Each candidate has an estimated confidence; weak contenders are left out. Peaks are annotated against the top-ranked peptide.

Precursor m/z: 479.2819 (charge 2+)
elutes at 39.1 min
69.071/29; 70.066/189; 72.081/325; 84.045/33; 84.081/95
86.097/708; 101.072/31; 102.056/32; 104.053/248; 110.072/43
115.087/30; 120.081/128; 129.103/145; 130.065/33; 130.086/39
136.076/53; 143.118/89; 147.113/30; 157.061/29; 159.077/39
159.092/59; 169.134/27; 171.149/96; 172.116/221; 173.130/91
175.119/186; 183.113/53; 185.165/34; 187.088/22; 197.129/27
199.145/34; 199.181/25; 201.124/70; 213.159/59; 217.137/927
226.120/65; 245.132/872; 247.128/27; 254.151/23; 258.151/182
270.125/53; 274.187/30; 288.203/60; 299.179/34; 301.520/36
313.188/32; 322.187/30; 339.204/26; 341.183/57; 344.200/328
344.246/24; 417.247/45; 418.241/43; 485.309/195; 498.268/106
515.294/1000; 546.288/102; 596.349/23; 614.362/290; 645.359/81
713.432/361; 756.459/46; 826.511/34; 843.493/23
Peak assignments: [(515.294, "y5"), (217.137, "a2"), (245.132, "b2"), (86.097, "imm. L/I"), (713.432, "y7"), (344.200, "b3"), (72.081, "imm. V"), (614.362, "y6"), (104.053, "imm. M"), (70.066, "imm. P"), (175.119, "y1"), (258.151, "y5^2"), (498.268, "y5-NH3"), (171.149, "internal VV-CO"), (213.159, "internal LV"), (341.183, "internal VPGS"), (418.241, "y4"), (199.145, "internal VV"), (185.165, "internal LV-CO"), (826.511, "y8"), (274.187, "y2"), (169.134, "internal VP-CO"), (197.129, "internal VP"), (254.151, "internal VPG"), (596.349, "y6-H2O")]
Leading candidate: MLVVPGSVR, 0.99
Modifications: none
Elemental formula: C42H76N12O11S
Theoretical neutral mass: 956.5477 Da
Share of listed intensity explained: 73%
Cleavages seen: 7 of 8
From protein: 3-isopropylmalate dehydratase large subunit (leuC, A0ABY6ICB7)
Observed mass: 956.549 Da

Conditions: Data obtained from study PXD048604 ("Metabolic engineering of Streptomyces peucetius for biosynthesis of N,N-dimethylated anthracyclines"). The sample was prepared from Streptomyces peucetius subsp. caesius. Proteins were proteolysed with trypsin. Note that the data were acquired on Q Exactive HF with HCD fragmentation.